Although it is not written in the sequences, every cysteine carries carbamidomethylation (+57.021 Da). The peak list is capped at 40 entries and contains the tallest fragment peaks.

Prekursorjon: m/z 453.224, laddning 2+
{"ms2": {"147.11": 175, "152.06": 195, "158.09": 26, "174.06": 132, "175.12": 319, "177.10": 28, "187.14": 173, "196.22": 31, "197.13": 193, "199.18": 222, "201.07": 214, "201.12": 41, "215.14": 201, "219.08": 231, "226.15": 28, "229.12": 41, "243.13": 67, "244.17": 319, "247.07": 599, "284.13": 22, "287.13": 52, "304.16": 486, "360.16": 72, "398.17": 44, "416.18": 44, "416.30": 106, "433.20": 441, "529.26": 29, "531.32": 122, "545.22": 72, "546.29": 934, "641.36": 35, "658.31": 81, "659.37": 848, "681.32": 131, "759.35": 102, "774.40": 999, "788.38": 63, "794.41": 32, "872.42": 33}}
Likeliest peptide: MDIIEER
How sure: 0.99
Modified residues: none; Calculated mass: 904.4324 Da; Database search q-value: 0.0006; Organism: Caenorhabditis elegans; Residues the ladder does not order: none
Fragment ions: 158.09 y1-NH3+; 175.12 y1+; 201.12 int(DI-CO); 215.14 int(IE-CO); 219.08 a2+; 229.12 int(DI); 243.13 int(IE); 247.07 b2+; 287.13 y2-NH3+; 304.16 y2+; 360.16 b3+; 416.18 y3-NH3+; 433.20 y3+; 529.26 y4-NH3+; 546.29 y4+; 641.36 y5-H2O+; 659.37 y5+; 774.40 y6+

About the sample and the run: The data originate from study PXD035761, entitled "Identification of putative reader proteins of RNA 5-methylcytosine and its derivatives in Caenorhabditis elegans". Species: Caenorhabditis elegans. Experimental condition: material: whole worm lysate, RNA bait pulldown; time: gravid adult; medium: NGM plates with E. coli HB101. The sample was digested using trypsin. Note that the instrument was Q Exactive. These are deconvoluted peaks, so an ion of higher charge, the precursor included, can appear at its 1+ m/z.